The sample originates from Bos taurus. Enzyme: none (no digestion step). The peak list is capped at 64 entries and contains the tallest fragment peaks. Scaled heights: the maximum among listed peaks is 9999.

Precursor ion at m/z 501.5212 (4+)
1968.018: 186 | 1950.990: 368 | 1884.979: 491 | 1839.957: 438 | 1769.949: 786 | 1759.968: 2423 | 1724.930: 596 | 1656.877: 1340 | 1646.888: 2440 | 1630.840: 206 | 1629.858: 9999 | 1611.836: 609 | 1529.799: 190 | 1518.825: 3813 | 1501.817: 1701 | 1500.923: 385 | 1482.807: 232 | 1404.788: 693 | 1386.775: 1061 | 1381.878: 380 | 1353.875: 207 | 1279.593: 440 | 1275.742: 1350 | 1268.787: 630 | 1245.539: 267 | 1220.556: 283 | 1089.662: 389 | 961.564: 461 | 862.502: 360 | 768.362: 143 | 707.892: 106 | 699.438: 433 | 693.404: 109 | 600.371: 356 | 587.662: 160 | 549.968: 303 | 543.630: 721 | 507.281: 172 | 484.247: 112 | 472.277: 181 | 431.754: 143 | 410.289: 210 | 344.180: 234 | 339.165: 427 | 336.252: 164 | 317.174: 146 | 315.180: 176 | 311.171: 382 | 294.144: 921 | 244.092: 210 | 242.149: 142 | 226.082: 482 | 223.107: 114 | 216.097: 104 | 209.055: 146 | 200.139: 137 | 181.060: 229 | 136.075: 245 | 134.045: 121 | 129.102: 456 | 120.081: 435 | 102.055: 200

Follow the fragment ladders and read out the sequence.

Precursor (4+) at m/z 501.5212: neutral mass 2002.056 Da.

y ions read from the C-terminal end; the starting point is water plus a proton (19.018):
y1 134.045: +115.027 = D
y3 344.180: +210.135 = possibly L/I + P (order not shown)
y4 472.277: +128.097 = K
y5 600.371: +128.094 = K
y6 699.438: +99.067 = V
y7 862.502: +163.064 = Y
y8 961.564: +99.062 = V
y9 1089.662: +128.098 = K
y10 1275.742: +186.080 = W
y11 1404.788: +129.046 = E
y12 1518.825: +114.037 = N
y13 1646.888: +128.063 = Q
y14 1759.968: +113.080 = L/I
Subtract the last y ion from the whole peptide (MH+): 243.09 = possibly D + Q, or E + N, or G + W (order not shown)

These steps get as far as (243.09 Da)LQNEWKVYVKK(210.135 Da)D, leaving the gaps open. I and L are not distinguished.

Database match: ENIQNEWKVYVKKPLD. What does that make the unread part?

243.09 Da is EN, whose residues add up to 243.086.
210.135 Da is PL, whose residues add up to 210.137.
Calculated mass 2002.052 Da; observed 2002.056 Da.

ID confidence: 99%
What each peak is: 102.06 is a1, 134.05 is y1, 136.08 is imm(Y), 216.10 is a2, 226.08 is b2-H2O, 242.15 is IQ internal, 244.09 is b2, 315.18 is WK internal, 339.17 is b3-H2O, 344.18 is y3, 431.75 is y7^2, 472.28 is y4, 600.37 is y5, 699.44 is y6, 862.50 is y7, 961.56 is y8, 1089.66 is y9, 1275.74 is y10, 1386.78 is y11-H2O, 1404.79 is y11, 1518.83 is y12, 1629.86 is y13-NH3, 1646.89 is y13, 1759.97 is y14